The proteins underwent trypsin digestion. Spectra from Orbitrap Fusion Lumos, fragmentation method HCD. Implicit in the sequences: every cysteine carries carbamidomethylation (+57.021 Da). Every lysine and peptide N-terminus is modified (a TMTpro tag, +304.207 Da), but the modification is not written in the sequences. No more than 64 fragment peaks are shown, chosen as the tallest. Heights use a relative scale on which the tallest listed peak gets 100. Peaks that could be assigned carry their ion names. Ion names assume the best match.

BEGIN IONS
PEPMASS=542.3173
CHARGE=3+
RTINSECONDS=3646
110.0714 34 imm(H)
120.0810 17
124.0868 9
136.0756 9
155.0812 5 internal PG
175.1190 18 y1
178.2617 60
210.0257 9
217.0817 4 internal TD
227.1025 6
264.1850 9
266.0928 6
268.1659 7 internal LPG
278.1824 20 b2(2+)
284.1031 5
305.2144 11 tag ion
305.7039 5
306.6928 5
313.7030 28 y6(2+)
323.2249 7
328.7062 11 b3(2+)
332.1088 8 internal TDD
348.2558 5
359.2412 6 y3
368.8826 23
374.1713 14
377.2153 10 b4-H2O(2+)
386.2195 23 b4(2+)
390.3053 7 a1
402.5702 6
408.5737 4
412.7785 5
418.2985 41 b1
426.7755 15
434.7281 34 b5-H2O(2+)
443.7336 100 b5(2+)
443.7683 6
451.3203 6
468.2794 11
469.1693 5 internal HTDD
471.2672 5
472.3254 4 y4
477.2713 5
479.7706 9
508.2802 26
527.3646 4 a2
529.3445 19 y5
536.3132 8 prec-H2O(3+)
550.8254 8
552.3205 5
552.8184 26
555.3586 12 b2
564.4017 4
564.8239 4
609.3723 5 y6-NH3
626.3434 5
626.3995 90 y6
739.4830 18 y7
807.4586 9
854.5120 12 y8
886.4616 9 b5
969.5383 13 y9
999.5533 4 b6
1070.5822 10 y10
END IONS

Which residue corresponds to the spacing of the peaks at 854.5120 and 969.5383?
The gap amounts to 115.0263; the matching residue is aspartate (D) at residue mass 115.0269.

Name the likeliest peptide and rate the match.
* LHTDDLPGILAR - high

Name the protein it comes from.
Protoheme IX farnesyltransferase, mitochondrial (Cox10, Q8CFY5), residues 147 to 158.

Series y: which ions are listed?
y1, y3, y4, y5, y6, y7, y8, y9 and y10.

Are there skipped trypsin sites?
Zero.

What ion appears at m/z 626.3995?
That's y6 at m/z 626.3995, in other words the last 6 residues (PGILAR), charge 1+.